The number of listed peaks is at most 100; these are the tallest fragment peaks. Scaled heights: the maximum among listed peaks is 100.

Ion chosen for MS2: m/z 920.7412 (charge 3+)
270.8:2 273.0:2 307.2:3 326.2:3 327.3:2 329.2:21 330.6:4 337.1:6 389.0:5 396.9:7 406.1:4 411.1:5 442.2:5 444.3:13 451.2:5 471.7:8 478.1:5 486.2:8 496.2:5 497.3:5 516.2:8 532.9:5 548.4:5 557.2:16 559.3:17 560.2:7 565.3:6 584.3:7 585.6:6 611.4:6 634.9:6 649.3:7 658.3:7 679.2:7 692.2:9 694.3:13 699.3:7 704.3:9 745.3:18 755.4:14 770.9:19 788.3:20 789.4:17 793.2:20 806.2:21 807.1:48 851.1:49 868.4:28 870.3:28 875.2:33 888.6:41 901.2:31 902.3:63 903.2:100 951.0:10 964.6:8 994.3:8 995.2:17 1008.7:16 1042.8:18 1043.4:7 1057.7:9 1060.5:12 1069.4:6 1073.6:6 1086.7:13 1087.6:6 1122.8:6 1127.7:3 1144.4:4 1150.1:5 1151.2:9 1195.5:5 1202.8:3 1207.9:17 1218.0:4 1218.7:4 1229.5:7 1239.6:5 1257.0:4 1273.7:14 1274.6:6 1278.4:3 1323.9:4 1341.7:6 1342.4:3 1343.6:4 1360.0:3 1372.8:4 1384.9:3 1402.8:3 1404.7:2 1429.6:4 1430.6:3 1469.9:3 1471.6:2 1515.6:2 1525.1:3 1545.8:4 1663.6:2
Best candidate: EDKSEAIDGN(deam)GEIKGENIDADN(deam)DGPR
Confidence: 98%
Not ruled out: none
Chemical formula: C110H174N32O51
Mass error: +0.4 ppm
Backbone bonds with an ion: 11 of 25
Order taken from the database: E1-S4, A6-I7, G9-N10, G11-K14, G15-I18, A20-D21, G24-R26
What each peak is:
329.2 y_3
442.2 b_4-H2O
444.3 y_4
559.3 y_5
560.2 y_5 13C
745.3 y_7
755.4 b_7-H2O
851.1 y_16²⁺
870.3 b_8-H2O
888.6 b_8
951.0 b_18²⁺
994.3 y_19²⁺
1008.7 b_19²⁺
1043.4 b_10-NH3
1060.5 b_10
1086.7 y_21²⁺
1151.2 y_22²⁺
1207.9 b_23-H2O²⁺
1229.5 b_12-NH3
1273.7 y_12
1274.6 y_12 13C

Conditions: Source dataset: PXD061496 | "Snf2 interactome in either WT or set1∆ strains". The sample under study is from Saccharomyces cerevisiae. Sample details: material: Snf2-GFP affinity purification; extract: GFP nanobody pull-down, in-gel trypsin digest. The digest was prepared with trypsin. Source instrument: Orbitrap Fusion. Fragment masses are of low resolution, good to about 0.5 m/z.